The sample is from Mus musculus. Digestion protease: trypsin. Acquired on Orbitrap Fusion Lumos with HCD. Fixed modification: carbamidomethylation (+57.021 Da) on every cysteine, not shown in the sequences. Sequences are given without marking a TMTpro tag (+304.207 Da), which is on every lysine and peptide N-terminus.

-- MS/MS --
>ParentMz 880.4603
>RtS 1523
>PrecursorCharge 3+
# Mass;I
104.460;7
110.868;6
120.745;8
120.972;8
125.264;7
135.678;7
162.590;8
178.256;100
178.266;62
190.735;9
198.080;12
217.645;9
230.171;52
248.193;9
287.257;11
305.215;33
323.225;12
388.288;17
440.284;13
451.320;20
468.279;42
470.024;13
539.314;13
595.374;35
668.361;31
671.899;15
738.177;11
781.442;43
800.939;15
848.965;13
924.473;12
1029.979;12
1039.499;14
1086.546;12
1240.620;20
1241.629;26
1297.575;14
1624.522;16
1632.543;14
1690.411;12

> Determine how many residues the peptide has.
The peptide is 15 residues long.

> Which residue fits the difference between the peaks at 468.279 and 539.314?
Gap of 71.035 observed, consistent with residue mass 71.037 for alanine (A).

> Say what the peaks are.
- 451.320: y(1)
- 595.374: y(3)
- 781.442: y(5)
- 671.899: y(7)²⁺
- 800.939: y(9)²⁺
- 1086.546: y(14)²⁺
- 468.279: b(1)
- 539.314: b(2)
- 668.361: b(3)
- 924.473: b(5)
- 1039.499: b(6)
- 1297.575: b(8)
- 440.284: a(1)
- 305.215: cleaved tag

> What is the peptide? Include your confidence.
YAEQQDEEEKGEGSK
Certainty: 99%
Not ruled out: none found

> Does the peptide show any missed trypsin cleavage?
Missed after K10; count 1.